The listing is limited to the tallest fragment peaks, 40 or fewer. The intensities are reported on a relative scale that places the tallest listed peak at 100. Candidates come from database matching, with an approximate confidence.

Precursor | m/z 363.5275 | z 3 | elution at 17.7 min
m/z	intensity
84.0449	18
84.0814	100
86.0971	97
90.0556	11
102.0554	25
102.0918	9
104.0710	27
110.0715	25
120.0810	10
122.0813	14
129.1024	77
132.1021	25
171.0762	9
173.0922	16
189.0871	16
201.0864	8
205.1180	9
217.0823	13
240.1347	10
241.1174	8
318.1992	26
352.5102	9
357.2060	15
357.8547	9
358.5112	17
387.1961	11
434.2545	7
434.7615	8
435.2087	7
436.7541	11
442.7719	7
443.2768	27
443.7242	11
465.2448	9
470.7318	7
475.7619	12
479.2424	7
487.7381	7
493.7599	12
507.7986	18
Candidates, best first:
- SEKEQRQAL (confidence 98%)
Modifications: none
Backbone bonds with an ion: 4 of 8
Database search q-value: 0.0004
Source protein: RUN and FYVE domain-containing protein 1 (RUFY1, Q96T51)
Position in protein: 553-561
Protein's organism: Homo sapiens
Precursor neutral mass: 1087.561 Da
Peak identities: 84.04 (imm E-H2O), 84.08 (imm K-NH3), 86.10 (imm L/I), 102.06 (imm E), 132.10 (y1), 173.09 (b3²⁺), 189.09 (a2), 217.08 (b2), 357.85 (precursor-NH3³⁺), 435.21 (b7-NH3²⁺), 436.75 (y7²⁺), 443.72 (b7²⁺), 470.73 (b8-NH3²⁺), 479.24 (b8²⁺)

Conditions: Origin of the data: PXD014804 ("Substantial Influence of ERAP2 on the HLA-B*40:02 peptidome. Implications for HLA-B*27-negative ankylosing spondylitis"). This one is from Homo sapiens. Sample details: strain: HMy2.C1R transfected with HLA-B*40:02; material: B lymphoblastoid cells; extract: HLA class I-bound peptides (W6/32 immunoaffinity, acid elution). Digestion: none; peptides measured without protease treatment. The spectra come from Q Exactive, and fragmentation was by HCD.